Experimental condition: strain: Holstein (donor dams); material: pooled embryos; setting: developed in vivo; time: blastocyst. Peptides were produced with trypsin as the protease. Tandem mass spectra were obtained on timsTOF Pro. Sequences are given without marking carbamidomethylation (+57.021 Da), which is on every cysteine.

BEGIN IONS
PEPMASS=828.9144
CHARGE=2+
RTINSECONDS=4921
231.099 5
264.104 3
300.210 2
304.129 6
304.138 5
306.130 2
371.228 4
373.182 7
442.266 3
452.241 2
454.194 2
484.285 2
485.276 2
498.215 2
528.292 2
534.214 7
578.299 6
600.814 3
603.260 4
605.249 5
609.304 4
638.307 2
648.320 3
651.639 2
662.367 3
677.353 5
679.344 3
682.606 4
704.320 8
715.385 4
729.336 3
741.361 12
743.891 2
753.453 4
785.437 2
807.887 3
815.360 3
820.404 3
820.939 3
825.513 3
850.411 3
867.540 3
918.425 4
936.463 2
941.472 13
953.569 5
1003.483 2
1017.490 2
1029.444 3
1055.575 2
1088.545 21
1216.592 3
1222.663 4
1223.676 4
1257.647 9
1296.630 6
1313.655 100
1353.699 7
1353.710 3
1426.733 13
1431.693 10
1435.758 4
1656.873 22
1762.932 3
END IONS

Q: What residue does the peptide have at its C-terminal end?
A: Arginine [R].

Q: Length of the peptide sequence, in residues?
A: 13 residues in total.

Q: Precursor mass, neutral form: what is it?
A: From (m/z − 1.00728) × 2 we get 1655.814 Da.

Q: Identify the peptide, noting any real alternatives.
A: TELPQFISYFQQR
How sure: 99%

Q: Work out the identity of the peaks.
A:
231.099 b2
373.182 internal PQF
578.299 y4
648.320 y10-H2O 2+
741.361 y5
820.404 prec-NH3 2+
941.472 y7
1088.545 y8
1216.592 y9
1296.630 y10-NH3
1313.655 y10
1426.733 y11